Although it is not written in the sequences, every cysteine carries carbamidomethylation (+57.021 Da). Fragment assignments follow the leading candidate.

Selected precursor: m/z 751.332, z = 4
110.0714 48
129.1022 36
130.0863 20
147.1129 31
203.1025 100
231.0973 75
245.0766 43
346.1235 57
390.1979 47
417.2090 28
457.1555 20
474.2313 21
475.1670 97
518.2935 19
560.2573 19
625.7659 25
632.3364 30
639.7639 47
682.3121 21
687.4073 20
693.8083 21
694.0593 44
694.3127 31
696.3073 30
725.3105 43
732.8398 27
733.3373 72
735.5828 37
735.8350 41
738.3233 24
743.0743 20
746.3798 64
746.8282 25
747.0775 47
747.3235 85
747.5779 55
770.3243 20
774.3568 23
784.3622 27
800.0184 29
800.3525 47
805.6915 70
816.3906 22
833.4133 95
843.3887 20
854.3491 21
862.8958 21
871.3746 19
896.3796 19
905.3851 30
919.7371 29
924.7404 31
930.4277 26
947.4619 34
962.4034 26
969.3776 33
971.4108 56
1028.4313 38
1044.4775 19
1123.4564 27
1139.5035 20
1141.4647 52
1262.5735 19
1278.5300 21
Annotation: a2 at 203.1025, b4 at 475.1670, y7 at 833.4133, prec-NH3^4+ 13C at 747.3235, b2 at 231.0973, y21^3+ at 805.6915, y6 at 746.3798, b3 at 346.1235, b17^2+ at 971.4108, prec-NH3^4+ 13C2 at 747.5779, b10 at 1141.4647, imm H at 110.0714, y3 at 390.1979, prec-NH3^4+ at 747.0775, b11^2+ at 639.7639, y24^4+ 13C at 694.0593, b6 at 725.3105, int. ED at 245.0766, b18^2+ at 1028.4313, y1-H2O at 129.1022, y8 at 947.4619, b8 at 969.3776, y1 at 147.1129, y24^4+ 13C2 at 694.3127, y24^3+ at 924.7404, y5 at 632.3364, b16-H2O^2+ at 905.3851, b12^2+ at 696.3073, y7^2+ at 417.2090, b10-H2O at 1123.4564, y13^2+ at 732.8398, b17-H2O^2+ at 962.4034, y8-NH3 at 930.4277, prec-H2O^4+ at 746.8282, y7-NH3 at 816.3906, b7 at 854.3491, y24^4+ at 693.8083, y15^2+ at 862.8958, y12^2+ at 682.3121, y8^2+ at 474.2313, b11 at 1278.5300, y20^2+ at 1139.5035, y1-NH3 at 130.0863, y22^3+ at 843.3887, b4-H2O at 457.1555, y11 at 1262.5735, y9-NH3 at 1044.4775, y4 at 518.2935
Ranked matches:
  TEDEIHEDTAHLM(ox)TTSNNNSNNKNEK (prob. 0.99)
Modifications: oxidation on M13
Chemical formula: C118H188N38O52S
Monoisotopic mass: 3001.2955 Da
Explained intensity: 80%
Bonds covered: 21 of 25
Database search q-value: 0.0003
Neutral mass: 3001.299 Da
Order not shown by the fragments: T1-E2, T9-A10, S16-N17, N24-E25

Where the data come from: Organism of origin: Saccharomyces cerevisiae. Conditions of this sample: material: recombinant full-length Sgo1 with condensin holo-complex; treatment: BS3 crosslinking; extract: gel band, GluC then trypsin digest. Proteolysis was carried out with trypsin. The instrument used was Orbitrap Fusion Lumos.